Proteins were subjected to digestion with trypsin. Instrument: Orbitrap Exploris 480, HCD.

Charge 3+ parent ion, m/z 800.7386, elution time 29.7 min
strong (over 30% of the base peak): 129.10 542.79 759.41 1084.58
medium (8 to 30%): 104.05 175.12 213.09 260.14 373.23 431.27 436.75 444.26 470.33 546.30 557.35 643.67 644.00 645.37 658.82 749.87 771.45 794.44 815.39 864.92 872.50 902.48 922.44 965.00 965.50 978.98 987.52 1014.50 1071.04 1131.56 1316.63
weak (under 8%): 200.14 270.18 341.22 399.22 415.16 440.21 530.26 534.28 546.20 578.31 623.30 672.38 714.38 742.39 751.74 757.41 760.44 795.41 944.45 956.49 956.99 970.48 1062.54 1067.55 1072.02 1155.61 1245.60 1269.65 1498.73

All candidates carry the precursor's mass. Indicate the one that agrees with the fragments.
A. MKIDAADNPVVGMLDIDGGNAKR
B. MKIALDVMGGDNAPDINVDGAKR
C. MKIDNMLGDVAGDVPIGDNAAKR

B. Match counts for b and y ions: 6 for A, 33 for B and 10 for C.

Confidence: near certain, 99%
Peak identities:
175.12,y1 +R
431.27,y4 +GAK
546.30,y5 +D
645.37,y6 +V
759.41,y7 +N
872.50,y8 +I
436.75,y8++
987.52,y9 +D
1084.58,y10 +P
542.79,y10++
1155.61,y11 +A
578.31,y11++
1269.65,y12 +N
1498.73,y15 +GGD
749.87,y15++
815.39,y16++ +M
864.92,y17++ +V
922.44,y18++ +D
978.98,y19++ +L
1014.50,y20++ +A
1071.04,y21++ +I
260.14,b2 +MK
373.23,b3 +I
444.26,b4 +A
557.35,b5 +L
672.38,b6 +D
771.45,b7 +V
902.48,b8 +M
1131.56,b11 +GGD
1245.60,b12 +N
623.30,b12++
1316.63,b13 +A
658.82,b13++
1067.55,y10-NH3
534.28,y10-NH3++
200.14,int. AK
213.09,int. PD
399.22,int. ALDV
440.21,int. PDIN
104.05,Imm-M